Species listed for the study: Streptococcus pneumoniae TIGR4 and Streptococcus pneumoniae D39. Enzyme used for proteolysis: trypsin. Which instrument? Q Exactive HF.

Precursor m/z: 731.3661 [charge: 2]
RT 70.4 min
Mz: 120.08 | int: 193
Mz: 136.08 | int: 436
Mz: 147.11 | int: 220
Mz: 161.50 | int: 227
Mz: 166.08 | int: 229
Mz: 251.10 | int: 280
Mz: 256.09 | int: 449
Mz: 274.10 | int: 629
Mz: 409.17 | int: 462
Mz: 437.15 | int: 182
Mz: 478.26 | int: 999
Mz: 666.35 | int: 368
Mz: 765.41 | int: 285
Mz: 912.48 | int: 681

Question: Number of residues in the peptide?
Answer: 13 amino acid residues.

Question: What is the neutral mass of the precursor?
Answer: The calculation (m/z − 1.00728) × 2 returns 1460.718 Da.

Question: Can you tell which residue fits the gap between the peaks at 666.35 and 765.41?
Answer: The gap comes to 99.06. The residue that fits is valine (V), residue mass 99.07.

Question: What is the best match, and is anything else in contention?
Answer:
1. ASDYIFVTSPSFK [99%]

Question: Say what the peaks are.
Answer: 147.11: y1 +K; 478.26: y4 +PSF; 666.35: y6 +TS; 765.41: y7 +V; 912.48: y8 +F; 274.10: b3 +ASD; 256.09: b3-H2O; 120.08: imm F; 136.08: imm Y

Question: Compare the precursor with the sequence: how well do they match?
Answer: The error is -0.8 ppm relative to the theoretical m/z of 731.3666.

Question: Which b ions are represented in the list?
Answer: b3.

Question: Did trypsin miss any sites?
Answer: Zero.

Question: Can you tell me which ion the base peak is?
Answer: m/z 478.26: y4, the last 4 residues (PSFK), charge 1+.